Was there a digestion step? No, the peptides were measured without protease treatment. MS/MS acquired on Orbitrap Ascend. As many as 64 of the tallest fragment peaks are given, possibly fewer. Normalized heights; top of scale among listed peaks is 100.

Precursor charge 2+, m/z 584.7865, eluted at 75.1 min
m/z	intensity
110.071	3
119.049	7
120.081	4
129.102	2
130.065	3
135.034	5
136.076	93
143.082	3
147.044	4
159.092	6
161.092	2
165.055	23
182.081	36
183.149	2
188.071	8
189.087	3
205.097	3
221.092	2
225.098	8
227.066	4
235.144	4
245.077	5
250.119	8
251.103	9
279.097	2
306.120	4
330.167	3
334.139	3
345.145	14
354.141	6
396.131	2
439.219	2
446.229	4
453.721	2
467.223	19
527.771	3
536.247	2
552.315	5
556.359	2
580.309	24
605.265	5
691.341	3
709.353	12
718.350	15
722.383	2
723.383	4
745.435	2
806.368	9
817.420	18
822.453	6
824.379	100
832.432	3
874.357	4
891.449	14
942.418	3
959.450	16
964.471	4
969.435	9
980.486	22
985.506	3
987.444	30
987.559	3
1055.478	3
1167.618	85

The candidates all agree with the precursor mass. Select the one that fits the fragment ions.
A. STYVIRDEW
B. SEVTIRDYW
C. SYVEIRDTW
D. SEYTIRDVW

A, sequence STYVIRDEW. Matching the b and y ions to the spectrum gives 8 for A, 2 for B, 3 for C and 2 for D.

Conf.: confident, 99%
Peak identities: immonium Y 136.08, immonium W 159.09, a2 161.09, b2 189.09, y1 205.10, y2 334.14, y4 605.27, y5 718.35, y6 817.42, b8 964.47, y7 980.49
Another precursor seems to contribute: HSELLEDYY/2 at m/z 584.76, with y1 182.08, b2 225.10, y2 345.15, b3 354.14, b4 467.22, b5 580.31, b6 709.35, b7 824.38, b8 987.44